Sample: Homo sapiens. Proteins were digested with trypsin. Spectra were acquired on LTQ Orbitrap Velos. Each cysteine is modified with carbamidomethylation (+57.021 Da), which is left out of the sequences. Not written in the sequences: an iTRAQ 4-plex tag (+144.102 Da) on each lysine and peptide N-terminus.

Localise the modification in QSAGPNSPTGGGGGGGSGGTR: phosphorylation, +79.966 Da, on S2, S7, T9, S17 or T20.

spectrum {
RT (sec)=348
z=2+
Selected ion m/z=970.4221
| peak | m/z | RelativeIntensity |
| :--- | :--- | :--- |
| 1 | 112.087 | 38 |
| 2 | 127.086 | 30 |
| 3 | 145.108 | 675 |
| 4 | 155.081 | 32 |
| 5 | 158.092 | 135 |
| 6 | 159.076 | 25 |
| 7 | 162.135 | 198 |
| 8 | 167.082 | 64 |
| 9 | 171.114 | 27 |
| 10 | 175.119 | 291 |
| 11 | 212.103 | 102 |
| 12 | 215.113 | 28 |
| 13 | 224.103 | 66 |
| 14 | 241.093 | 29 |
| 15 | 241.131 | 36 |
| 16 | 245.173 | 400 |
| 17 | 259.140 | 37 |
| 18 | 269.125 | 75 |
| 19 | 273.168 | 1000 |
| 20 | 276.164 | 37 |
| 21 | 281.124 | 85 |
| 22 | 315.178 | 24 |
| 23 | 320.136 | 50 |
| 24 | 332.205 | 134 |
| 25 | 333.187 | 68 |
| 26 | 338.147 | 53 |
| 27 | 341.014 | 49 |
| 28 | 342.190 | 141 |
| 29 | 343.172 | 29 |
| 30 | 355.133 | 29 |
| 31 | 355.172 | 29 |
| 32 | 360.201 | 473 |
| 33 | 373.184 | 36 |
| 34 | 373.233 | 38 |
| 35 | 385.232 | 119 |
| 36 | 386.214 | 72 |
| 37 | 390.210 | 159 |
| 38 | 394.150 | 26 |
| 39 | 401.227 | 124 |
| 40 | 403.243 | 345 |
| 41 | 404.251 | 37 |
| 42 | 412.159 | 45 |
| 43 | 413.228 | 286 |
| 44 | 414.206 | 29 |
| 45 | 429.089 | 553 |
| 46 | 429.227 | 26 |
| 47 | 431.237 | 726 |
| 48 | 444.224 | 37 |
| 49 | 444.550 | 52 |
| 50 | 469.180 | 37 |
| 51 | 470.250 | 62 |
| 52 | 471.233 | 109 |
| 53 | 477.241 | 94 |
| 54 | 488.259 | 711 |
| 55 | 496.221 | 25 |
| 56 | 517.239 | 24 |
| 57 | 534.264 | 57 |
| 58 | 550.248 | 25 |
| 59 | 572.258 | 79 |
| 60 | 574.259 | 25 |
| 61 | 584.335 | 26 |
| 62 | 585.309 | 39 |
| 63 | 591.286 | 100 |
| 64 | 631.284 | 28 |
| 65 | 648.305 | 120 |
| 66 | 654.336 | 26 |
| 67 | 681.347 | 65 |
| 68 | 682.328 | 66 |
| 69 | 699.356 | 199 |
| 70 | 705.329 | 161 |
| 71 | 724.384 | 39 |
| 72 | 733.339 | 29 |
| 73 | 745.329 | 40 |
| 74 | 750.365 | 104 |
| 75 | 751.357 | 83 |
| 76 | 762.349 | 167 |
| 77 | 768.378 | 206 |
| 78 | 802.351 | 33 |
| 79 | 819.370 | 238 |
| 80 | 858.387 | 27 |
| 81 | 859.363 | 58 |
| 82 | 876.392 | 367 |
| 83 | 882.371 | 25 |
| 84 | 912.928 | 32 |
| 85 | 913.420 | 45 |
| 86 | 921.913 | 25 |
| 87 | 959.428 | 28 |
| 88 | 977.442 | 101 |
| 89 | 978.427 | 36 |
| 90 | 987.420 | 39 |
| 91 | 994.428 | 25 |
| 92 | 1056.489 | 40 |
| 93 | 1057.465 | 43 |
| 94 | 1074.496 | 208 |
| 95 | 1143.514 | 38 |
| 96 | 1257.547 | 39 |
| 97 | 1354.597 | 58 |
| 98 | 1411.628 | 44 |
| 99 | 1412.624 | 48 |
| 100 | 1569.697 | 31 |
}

The modified site is S7, giving QSAGPNS[+79.9663]PTGGGGGGGSGGTR. Agreement with y(13) at 977.442 and y(14) at 1074.496 is found for S7 but not for T9. Putting the modification on S7 matches b(2) at 360.201, b(3) at 431.237 and b(4) at 488.259; putting it on S2 does not. S7 fits y(11) at 819.370, y(12) at 876.392 and y(14) at 1074.496; the alternative, S17, fails to.

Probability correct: 99%
Peaks accounted for: y(1) at 175.12 | y(2) at 276.16 | y(3) at 333.19 | y(4) at 390.21 | y(5) at 477.24 | y(6) at 534.26 | y(7) at 591.29 | y(8) at 648.31 | y(9) at 705.33 | y(10) at 762.35 | y(11) at 819.37 | y(12) at 876.39 | y(13) at 977.44 | y(14) at 1074.50 | b(1) at 273.17 | b(2) at 360.20 | b(3) at 431.24 | b(4) at 488.26 | b(5) at 585.31 | b(6) at 699.36 | y(1)-NH3 at 158.09 | y(2)-NH3 at 259.14 | y(3)-H2O at 315.18 | y(4)-NH3 at 373.18 | y(6)-NH3 at 517.24 | y(7)-NH3 at 574.26 | y(8)-NH3 at 631.28 | y(10)-NH3 at 745.33 | y(11)-NH3 at 802.35 | y(12)-H2O at 858.39 | y(12)-NH3 at 859.36 | y(13)-H2O at 959.43 | y(14)-H2O at 1056.49 | y(14)-NH3 at 1057.47 | y(15)-H3PO4 at 1143.51 | y(15)-H3PO4(2+) at 572.26 | y(16)-H3PO4 at 1257.55 | y(18)-H3PO4 at 1411.63 | y(20)-H3PO4 at 1569.70 | b(2)-H2O at 342.19 | b(2)-NH3 at 343.17 | b(3)-H2O at 413.23 | b(4)-H2O at 470.25 | b(4)-NH3 at 471.23 | b(6)-H2O at 681.35 | b(6)-NH3 at 682.33 | b(7)-H3PO4 at 768.38 | a(1) at 245.17 | a(2) at 332.21 | a(3) at 403.24 | int GP-CO at 127.09 | int GP at 155.08 | int SA at 159.08 | int PN at 212.10 | int GPN at 269.13 | immonium R-NH3 at 112.09 | whole tag at 145.11 | a(3) isotope at 404.25 | y(18)-H3PO4 isotope at 1412.62